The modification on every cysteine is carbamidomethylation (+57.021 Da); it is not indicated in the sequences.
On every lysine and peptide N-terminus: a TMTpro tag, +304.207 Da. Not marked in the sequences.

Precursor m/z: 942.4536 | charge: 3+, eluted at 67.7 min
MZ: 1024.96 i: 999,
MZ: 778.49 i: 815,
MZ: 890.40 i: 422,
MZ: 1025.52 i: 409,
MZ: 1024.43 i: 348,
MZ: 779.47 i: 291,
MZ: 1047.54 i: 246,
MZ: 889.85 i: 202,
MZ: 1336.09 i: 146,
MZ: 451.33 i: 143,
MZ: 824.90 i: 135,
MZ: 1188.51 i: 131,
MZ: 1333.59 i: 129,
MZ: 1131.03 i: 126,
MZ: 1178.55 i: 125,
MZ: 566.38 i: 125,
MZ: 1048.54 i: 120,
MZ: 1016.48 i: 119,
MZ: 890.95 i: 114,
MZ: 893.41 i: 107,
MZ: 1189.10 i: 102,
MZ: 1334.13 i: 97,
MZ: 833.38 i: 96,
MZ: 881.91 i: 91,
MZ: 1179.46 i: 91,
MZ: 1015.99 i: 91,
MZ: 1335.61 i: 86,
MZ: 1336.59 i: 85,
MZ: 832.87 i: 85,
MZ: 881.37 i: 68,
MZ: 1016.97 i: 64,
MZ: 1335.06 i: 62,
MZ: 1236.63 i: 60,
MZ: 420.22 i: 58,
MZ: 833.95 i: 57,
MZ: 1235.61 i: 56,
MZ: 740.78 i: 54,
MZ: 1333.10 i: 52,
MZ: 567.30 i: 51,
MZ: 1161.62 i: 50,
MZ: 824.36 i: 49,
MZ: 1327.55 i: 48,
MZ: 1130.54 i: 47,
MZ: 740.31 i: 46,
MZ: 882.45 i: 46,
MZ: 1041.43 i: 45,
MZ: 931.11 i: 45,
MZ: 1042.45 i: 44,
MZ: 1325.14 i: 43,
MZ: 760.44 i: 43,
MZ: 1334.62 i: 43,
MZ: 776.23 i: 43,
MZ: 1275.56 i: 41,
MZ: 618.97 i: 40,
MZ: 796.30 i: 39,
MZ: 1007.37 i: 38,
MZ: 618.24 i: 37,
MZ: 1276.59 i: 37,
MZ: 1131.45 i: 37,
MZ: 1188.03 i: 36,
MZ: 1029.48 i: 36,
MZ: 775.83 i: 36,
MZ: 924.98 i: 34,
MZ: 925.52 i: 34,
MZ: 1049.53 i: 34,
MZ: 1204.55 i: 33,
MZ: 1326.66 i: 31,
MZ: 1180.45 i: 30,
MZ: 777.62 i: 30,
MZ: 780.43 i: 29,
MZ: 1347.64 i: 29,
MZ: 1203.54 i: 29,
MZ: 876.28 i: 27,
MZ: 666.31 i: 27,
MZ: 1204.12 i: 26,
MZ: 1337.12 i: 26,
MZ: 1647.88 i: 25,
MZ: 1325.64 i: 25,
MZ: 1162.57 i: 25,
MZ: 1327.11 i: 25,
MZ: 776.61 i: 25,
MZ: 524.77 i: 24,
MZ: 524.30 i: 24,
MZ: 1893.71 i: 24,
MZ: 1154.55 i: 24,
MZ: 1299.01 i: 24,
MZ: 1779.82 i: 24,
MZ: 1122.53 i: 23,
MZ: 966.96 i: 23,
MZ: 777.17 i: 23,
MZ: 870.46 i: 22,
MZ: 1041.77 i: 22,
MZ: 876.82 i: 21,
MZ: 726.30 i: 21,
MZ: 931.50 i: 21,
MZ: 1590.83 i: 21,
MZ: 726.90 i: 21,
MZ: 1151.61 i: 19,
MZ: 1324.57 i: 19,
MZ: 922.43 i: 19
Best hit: DVFTCNHGPFANNPGDPDDK
Confidence: 99%
Other possibilities: none in contention
Mods: only the fixed ones
Elemental formula: C110[13C]14H183N29[15N]4O40S
Monoisotopic mass: 2824.3372 Da
Matched intensity: 52%
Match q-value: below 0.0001
Precursor neutral mass: 2824.339 Da
Explained peaks: b1+ (420.22), y1+ (451.33), y7++ (524.30), y2+ (566.38), y2+ isotope (567.30), b3+ (666.31), b10++ (740.31), y4-H2O+ (760.44), b11++ (775.83), y4+ (778.49), y4+ isotope (779.47), b12++ (833.38), b13++ (890.40), y5+ or y14++ (893.41), b15++ (966.96), b16++ (1024.96), y7-H2O+ (1029.48), b6+ (1041.43), y7+ (1047.54), y7+ isotope (1048.54), b18++ (1130.54), y8+ (1161.62), y8+ isotope (1162.57), b7+ (1178.55), b7+ isotope (1179.46), b19++ (1188.51), y19++ (1203.54), b8+ (1235.61), y9+ (1275.56), y9+ isotope (1276.59), y12+ (1590.83), y13+ (1647.88)

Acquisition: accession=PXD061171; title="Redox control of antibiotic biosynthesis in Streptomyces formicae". The analysed material came from Streptomyces formicae. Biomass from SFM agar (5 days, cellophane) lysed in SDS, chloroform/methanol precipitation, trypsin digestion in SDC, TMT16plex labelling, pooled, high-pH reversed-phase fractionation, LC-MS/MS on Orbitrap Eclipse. Conditions of this sample: material: whole-cell biomass; medium: SFM agar; time: 5 days growth. Digestion of the proteins employed trypsin. Which instrument and fragmentation? Orbitrap Eclipse and CID. Expect fragment mass errors of up to 0.5 m/z.